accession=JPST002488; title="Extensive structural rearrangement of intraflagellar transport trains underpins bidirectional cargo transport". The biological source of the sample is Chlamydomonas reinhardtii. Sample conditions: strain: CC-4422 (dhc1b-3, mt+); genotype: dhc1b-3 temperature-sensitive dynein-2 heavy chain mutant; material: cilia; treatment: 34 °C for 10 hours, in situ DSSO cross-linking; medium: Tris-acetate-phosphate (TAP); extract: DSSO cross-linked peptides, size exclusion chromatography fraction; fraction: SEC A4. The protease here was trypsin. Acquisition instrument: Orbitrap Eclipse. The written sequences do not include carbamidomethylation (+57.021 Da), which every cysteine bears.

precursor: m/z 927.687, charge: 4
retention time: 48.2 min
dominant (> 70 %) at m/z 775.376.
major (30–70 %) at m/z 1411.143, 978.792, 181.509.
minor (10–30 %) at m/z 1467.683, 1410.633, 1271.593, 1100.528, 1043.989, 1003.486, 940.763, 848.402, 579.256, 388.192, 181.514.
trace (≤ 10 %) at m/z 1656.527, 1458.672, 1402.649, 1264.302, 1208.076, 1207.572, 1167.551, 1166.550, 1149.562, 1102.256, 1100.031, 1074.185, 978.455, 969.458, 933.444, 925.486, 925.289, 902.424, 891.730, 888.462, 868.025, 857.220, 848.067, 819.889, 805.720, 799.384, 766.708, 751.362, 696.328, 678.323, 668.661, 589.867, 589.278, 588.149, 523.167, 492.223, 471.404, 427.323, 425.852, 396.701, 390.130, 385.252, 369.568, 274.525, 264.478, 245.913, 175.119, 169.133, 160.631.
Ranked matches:
- EAEKRLDAACNEIHDLYGLVDEYDIPVSAMDR: 0.90
Modifications: only the fixed ones; Formula: C158H247N43O56S2; Monoisotopic mass: 3706.7243 Da; Source protein: AAA+ ATPase domain-containing protein (CHLRE_14g627576v5, A0A2K3CYE9); Location: 805-836; Measured neutral mass: 3706.719 Da; Residues the ladder does not order: E1-L16, Y17-L19, D21-E22, A29-D31
Interpreted peaks: {"775.376": "y7", "388.192": "y7^2+", "1100.528": "b19^2+ isotope", "1003.486": "y9", "579.256": "y5", "940.763": "b24^3+", "848.402": "b22^3+ isotope", "1271.593": "b22^2+", "1100.031": "b19^2+", "1149.562": "b20^2+", "933.444": "b16^2+", "848.067": "b22^3+", "1167.551": "y10 isotope", "523.167": "internal DEYD", "902.424": "b23^3+", "888.462": "y8", "1166.550": "y10", "175.119": "y1", "678.323": "y6", "766.708": "b20^3+", "492.223": "y4", "1458.672": "b25-NH3^2+"}